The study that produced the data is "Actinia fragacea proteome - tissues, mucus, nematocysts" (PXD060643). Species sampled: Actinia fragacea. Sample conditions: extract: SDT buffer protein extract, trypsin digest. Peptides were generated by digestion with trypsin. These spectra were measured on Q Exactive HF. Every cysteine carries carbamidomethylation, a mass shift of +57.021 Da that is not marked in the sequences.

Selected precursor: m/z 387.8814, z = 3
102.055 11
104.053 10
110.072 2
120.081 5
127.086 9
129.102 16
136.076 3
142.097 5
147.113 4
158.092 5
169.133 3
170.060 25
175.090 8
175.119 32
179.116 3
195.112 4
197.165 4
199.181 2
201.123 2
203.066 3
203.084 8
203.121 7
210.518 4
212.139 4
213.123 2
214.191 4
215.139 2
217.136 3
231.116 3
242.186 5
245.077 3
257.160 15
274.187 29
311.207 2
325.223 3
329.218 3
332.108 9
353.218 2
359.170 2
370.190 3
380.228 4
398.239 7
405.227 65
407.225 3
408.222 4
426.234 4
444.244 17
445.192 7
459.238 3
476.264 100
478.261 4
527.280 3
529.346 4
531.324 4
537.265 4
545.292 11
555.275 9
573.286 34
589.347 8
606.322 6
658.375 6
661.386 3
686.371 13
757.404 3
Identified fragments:
y1 175.12
y2 274.19
y3 405.23
y4 476.26
y5 589.35
b2 242.19
b3 329.22
b4 444.24
b5 573.29
b6 686.37
b7 757.40
y1-NH3 158.09
y2-NH3 257.16
y4-NH3 459.24
b3-H2O 311.21
b4-H2O 426.23
b5-H2O 555.28
a2 214.19
a5 545.29
a6 658.38
int AM-CO 175.09
int LS 201.12
int SD 203.07
int AM 203.08
int MV-CO 203.12
int MV 231.12
int DE 245.08
int SDE 332.11
int LSDE 445.19
imm. E 102.06
imm. M 104.05
Candidates:
1) KLSDELAMVR | 0.99
Chemical formula: C49H88N14O16S
Precursor mass error: +0.0 ppm
Matched intensity: 74%
Bonds covered: 8 of 9
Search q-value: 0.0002